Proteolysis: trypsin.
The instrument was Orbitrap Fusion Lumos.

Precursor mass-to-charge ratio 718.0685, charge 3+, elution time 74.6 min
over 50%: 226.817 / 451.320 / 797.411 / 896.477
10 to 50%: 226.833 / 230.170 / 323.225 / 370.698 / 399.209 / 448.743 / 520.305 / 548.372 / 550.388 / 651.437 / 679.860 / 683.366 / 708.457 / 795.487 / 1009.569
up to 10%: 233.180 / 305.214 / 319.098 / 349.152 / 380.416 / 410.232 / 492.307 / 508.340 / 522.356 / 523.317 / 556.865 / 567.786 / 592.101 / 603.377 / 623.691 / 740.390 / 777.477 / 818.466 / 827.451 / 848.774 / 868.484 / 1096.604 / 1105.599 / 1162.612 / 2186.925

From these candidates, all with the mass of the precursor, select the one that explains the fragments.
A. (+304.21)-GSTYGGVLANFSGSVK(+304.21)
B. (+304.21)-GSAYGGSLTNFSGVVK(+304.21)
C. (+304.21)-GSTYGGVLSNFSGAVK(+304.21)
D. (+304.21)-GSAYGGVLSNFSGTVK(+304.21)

Answer D: (+304.21)-GSAYGGVLSNFSGTVK(+304.21). Matched b and y ions: 2 for A, 6 for B, 2 for C and 12 for D.

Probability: 0.99
Interpreted peaks: {"451.32": "y1", "550.39": "y2", "651.44": "y3", "708.46": "y4", "795.49": "y5", "520.31": "b3", "683.37": "b4", "740.39": "b5", "797.41": "b6", "896.48": "b7", "1009.57": "b8", "1096.60": "b9", "777.48": "y5-18", "492.31": "a3", "868.48": "a7", "349.15": "internal SNF", "305.21": "intact tag"}